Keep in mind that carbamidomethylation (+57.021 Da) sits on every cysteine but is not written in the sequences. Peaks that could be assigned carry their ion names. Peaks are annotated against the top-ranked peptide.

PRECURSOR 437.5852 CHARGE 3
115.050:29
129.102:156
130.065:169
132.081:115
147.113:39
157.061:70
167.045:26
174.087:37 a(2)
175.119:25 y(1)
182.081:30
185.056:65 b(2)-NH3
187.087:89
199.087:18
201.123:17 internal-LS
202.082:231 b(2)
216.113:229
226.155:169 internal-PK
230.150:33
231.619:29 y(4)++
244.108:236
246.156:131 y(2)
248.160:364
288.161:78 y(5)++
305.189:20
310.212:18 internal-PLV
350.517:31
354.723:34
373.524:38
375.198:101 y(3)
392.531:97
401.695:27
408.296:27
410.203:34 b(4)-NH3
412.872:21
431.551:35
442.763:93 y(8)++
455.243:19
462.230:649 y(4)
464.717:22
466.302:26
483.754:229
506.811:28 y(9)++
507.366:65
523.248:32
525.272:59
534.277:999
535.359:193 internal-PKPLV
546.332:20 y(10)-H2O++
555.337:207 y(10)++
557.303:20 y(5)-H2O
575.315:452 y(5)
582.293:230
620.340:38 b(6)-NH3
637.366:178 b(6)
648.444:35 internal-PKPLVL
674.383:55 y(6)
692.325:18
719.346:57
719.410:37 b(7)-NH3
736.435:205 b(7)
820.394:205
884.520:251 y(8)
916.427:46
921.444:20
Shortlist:
1. SNPKPLVLSEAR - 99%
Modified residues: none | Formula: C57H99N17O18 | Monoisotopic mass: 1309.7354 Da | Precursor error: -1.2 ppm | Explained intensity: 46% | Bonds covered: 9 of 11 | Precursor neutral mass: 1309.734 Da

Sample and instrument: Recorded for this sample: run type: standard. Precursors were fragmented using HCD. Source: synthetic peptides.